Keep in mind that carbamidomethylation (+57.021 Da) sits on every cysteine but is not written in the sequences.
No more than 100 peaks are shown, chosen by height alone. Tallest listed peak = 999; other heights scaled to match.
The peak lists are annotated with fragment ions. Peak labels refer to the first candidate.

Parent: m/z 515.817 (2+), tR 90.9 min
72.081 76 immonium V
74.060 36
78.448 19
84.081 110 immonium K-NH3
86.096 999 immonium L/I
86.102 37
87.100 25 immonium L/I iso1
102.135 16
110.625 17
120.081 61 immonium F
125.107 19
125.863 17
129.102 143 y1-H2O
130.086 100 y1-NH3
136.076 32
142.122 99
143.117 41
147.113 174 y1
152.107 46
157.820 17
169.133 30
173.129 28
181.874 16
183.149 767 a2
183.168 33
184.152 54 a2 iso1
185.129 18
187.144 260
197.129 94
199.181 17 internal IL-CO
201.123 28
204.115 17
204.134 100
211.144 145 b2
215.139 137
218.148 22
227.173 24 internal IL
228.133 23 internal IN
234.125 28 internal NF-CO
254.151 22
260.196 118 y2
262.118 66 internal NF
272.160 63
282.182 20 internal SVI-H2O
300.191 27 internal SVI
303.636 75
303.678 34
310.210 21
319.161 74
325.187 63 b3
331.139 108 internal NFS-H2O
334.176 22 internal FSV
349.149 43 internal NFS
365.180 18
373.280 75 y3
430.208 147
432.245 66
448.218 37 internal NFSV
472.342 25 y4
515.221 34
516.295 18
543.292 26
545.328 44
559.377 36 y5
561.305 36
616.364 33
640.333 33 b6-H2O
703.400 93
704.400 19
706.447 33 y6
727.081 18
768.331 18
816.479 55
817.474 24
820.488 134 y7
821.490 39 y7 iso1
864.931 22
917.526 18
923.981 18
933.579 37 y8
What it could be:
* PINFSVILK 0.99
PTMs: none; Chemical formula: C50H83N11O12; Matched intensity: 63%; Bonds covered: 8 of 8; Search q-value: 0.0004; Species: Homo sapiens

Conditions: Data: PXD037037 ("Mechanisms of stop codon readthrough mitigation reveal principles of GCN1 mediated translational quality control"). The study's record names Caenorhabditis elegans and Homo sapiens. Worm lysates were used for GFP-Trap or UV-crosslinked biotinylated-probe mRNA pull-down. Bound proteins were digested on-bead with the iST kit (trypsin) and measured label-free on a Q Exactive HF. The enzyme used for digestion was trypsin. Data were collected with HCD fragmentation on Q Exactive HF.